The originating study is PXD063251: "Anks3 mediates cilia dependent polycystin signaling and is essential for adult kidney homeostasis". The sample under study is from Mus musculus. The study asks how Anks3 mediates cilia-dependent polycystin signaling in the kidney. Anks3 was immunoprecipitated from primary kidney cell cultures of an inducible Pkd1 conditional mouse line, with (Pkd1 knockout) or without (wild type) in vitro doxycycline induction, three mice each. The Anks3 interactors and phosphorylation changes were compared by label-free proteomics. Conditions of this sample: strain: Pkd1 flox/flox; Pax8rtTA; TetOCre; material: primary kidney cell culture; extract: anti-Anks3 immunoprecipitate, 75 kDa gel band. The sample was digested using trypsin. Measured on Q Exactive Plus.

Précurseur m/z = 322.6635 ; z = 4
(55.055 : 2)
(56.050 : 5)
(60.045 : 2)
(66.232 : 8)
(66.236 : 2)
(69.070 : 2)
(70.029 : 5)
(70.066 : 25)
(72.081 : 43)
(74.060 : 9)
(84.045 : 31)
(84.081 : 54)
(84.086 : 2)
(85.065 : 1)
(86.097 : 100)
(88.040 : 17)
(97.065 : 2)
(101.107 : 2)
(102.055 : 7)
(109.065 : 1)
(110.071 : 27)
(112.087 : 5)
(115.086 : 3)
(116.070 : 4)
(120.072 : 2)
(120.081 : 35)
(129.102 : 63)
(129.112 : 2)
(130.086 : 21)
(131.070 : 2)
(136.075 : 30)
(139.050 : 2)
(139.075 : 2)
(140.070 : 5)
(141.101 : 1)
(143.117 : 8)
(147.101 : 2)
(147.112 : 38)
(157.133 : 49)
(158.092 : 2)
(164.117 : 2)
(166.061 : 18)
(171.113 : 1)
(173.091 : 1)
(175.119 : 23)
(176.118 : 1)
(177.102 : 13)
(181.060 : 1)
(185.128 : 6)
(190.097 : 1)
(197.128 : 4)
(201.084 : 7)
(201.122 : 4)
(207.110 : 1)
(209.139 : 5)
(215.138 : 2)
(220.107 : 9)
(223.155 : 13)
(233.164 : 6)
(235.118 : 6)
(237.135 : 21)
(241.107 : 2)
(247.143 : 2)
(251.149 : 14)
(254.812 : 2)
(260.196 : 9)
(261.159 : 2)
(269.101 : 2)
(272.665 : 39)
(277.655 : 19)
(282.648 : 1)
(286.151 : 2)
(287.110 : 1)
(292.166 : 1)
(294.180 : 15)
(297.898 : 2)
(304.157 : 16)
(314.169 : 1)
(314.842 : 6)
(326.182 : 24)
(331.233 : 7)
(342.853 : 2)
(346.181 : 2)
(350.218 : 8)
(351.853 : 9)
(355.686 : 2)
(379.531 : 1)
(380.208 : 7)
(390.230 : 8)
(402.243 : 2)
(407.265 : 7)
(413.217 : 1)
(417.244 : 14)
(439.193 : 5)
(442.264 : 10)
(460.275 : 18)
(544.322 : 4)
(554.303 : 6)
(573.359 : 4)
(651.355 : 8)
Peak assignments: 86.097: imm L/I; 84.081: imm K-NH3; 84.045: imm E-H2O; 136.075: imm Y; 110.071: imm H; 70.066: imm P; 326.182: y5 2+; 175.119: y1; 277.655: y4 2+; 88.040: a1; 304.157: y2; 417.244: y3; 74.060: imm T; 651.355: y5; 390.230: y6 2+; 102.055: imm E; 554.303: y4; 314.842: y7 3+; 112.087: imm R-NH3; 158.092: y1-NH3; 129.112: imm R; 101.107: imm K; 286.151: y2-H2O
Candidate: DETYKPHLER (prob. 0.99)
Modifications: none
Formula: C56H86N16O19
Bond coverage: 7 of 9
Observed mass: 1286.625 Da
Residues whose order the peaks leave open: D1-T3